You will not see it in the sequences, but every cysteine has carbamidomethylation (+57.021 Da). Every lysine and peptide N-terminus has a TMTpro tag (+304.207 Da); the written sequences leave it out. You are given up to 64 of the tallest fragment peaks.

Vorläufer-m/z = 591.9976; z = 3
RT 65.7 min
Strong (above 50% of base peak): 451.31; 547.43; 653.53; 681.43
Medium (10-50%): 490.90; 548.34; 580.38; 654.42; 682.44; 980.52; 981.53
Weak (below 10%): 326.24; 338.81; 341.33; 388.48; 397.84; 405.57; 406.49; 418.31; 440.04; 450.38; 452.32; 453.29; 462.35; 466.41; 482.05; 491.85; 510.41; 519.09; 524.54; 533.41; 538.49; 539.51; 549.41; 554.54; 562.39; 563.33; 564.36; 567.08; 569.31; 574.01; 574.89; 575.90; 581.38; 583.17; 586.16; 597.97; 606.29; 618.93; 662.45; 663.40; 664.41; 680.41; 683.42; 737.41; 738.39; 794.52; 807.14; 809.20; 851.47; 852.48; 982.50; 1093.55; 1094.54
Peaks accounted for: y1 (451.31), y2 (580.38), y3 (681.43), y3^2+ (341.33), y4 (794.52), y4^2+ (397.84), y5^2+ (462.35), b1 (418.31), b3 (606.29), b4 (737.41), b5 (851.47), b6 (980.52), b6^2+ (490.90), b7 (1093.55), b7^2+ (547.43), b8^2+ (597.97), b9^2+ (662.45), y2-H2O (562.39), b9-H2O^2+ (653.53), y1 isotope (452.32), y2-H2O isotope (563.33), y2 isotope (581.38), y3 isotope (682.44), b4 isotope (738.39), b5 isotope (852.48), b6 isotope (981.53), b7 isotope (1094.54)
ID: LMGMNEITEK [confident, 99%]
Calculated mass: 1772.9662 Da; Precursor error: +2.7 ppm; Share of listed intensity explained: 80%; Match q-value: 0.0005; Source protein: AP-3 complex subunit beta-2 (AP3B2, Q13367); Precursor neutral mass: 1772.971 Da

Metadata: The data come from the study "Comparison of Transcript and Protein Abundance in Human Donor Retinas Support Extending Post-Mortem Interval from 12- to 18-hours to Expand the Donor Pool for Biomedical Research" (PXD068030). Species of origin: Homo sapiens. Recorded for this sample: material: retina (macular punch inferior to fovea); mixed in multiplex: post-mortem interval 12 h and 18 h, 7 donors; fraction: high pH fraction 30% acetonitrile. The sample was digested using trypsin. Spectra were acquired by CID fragmentation; the instrument was Orbitrap Eclipse. Fragment masses are of low resolution, good to about 0.5 m/z.